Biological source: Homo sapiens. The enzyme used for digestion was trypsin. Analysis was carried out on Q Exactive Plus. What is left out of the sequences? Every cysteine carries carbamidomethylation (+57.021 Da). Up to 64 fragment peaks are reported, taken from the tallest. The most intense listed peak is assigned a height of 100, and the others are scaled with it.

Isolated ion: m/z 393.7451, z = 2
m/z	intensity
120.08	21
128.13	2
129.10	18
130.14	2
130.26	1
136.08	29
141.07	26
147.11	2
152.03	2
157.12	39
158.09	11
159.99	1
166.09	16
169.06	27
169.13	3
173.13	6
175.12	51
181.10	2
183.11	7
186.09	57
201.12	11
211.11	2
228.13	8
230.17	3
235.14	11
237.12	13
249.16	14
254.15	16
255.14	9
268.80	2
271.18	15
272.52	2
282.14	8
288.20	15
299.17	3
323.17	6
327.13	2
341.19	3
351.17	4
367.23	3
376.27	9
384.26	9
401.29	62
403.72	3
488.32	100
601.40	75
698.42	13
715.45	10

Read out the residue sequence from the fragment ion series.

A neutral mass of 785.476 Da follows from the precursor at m/z 393.7451 with charge 2+.

The y series goes from the C-terminus, and its starting value is water plus a proton (19.018):
y1 175.12: +156.10 = R
y2 288.20: +113.08 = L/I
y3 401.29: +113.09 = L/I
y4 488.32: +87.03 = S
y5 601.40: +113.08 = L/I
y6 715.45: +114.05 = N
Gap between the last y ion and the whole peptide (MH+): 71.03 = A

b ions, from the N-terminus, starting at a proton (1.007):
b2 186.09: +185.08 = tentatively A + N, or G + Q, order unknown
b3 299.17: +113.08 = L/I

The peptide matched here is ANLSLLR; its mass is calculated as 785.476 Da. Note that the steps do not separate L from I.

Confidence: 99%
Peaks accounted for: {"175.12": "y1", "288.20": "y2", "401.29": "y3", "488.32": "y4", "601.40": "y5", "715.45": "y6", "186.09": "b2", "299.17": "b3", "384.26": "y3-NH3", "698.42": "y6-NH3", "169.06": "b2-NH3", "282.14": "b3-NH3", "158.09": "a2", "271.18": "a3", "173.13": "int(LS-CO)", "183.11": "int(LS-H2O)", "201.12": "int(LS)", "228.13": "int(NL)"}